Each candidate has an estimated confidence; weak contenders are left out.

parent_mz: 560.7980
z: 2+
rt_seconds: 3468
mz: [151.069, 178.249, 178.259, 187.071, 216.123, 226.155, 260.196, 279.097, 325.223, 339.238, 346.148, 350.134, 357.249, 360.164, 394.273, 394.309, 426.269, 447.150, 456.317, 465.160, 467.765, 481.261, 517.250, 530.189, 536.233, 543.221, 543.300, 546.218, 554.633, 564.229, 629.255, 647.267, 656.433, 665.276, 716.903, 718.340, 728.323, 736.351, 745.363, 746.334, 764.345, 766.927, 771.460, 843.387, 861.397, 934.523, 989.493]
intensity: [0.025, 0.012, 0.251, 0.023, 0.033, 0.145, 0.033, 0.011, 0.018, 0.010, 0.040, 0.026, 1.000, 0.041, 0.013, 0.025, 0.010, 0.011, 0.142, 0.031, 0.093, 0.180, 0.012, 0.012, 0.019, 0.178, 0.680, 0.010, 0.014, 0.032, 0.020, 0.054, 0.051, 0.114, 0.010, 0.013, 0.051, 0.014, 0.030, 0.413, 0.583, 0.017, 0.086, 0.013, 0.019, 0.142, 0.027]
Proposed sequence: GEYDVTVPKL (99%)
Modified residues: none; Share of listed intensity explained: 65%; Cleavages seen: 8 of 9; Taxon: Homo sapiens; Precursor neutral mass: 1119.581 Da; Stretches of unproven order: G1-E2
Assignments:
m/z 260.20: y2
m/z 357.25: y3
m/z 456.32: y4
m/z 656.43: y6
m/z 771.46: y7
m/z 934.52: y8
m/z 467.77: y8++
m/z 187.07: b2
m/z 350.13: b3
m/z 465.16: b4
m/z 564.23: b5
m/z 665.28: b6
m/z 764.35: b7
m/z 861.40: b8
m/z 989.49: b9
m/z 339.24: y3-H2O
m/z 447.15: b4-H2O
m/z 546.22: b5-H2O
m/z 647.27: b6-H2O
m/z 746.33: b7-H2O
m/z 843.39: b8-H2O
m/z 536.23: a5
m/z 736.35: a7
m/z 226.16: internal PK
m/z 279.10: internal YD
m/z 325.22: internal VPK
m/z 426.27: internal TVPK

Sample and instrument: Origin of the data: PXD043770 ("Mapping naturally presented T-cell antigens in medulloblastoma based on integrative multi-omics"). Taxon: Homo sapiens. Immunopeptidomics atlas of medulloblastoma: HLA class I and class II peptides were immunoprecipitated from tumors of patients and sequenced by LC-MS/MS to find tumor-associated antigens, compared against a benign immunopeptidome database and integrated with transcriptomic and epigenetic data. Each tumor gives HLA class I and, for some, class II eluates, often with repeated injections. Sample conditions: material: brain tumor tissue; clinical group: medulloblastoma; extract: HLA class I immunoprecipitation (W6/32). The peptides were analyzed without enzymatic digestion. The instrument in this experiment was Orbitrap Fusion Lumos; ions were fragmented by CID.